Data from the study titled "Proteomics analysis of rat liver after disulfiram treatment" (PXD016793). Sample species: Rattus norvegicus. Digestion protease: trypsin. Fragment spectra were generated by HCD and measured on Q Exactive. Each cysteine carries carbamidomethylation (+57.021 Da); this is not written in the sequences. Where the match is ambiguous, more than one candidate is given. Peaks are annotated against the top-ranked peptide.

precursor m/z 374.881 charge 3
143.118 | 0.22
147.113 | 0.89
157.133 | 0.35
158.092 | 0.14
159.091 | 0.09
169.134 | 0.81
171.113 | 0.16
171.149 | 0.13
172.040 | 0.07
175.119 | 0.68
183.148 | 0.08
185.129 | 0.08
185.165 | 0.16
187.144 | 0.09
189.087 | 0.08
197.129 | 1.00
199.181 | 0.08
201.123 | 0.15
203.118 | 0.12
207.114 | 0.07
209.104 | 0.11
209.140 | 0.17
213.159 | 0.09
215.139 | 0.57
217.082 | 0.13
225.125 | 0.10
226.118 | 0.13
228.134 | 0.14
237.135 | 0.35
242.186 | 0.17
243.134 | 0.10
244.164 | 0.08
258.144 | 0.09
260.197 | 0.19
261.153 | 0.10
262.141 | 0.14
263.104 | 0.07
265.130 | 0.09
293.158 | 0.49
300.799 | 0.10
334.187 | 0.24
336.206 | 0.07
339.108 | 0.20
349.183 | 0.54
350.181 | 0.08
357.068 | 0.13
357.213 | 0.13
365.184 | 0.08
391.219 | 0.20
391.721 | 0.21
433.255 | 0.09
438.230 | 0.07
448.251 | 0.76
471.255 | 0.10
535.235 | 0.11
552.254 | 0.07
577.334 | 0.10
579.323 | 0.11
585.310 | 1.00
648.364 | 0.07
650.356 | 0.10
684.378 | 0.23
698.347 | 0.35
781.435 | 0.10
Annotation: y1-NH3 = 158.092 | y1 = 175.119 | a2 = 215.139 | b2-H2O = 225.125 | b2 = 243.134 | y5^2 = 293.158 | PVH internal = 334.187 | VHV internal = 336.206 | y3 = 349.183 | y7^2 = 391.219 | VPVH internal = 433.255 | y4 = 448.251 | y5 = 585.310 | y6 = 684.378 | y7 = 781.435
Proposed sequence: EIVPVHVSSR 0.99
Formula: C49H83N15O15 | Explained intensity: 38% | Cleavages seen: 7 of 9 | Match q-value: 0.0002 | Measured neutral mass: 1121.621 Da | Order not shown by the fragments: E1-I2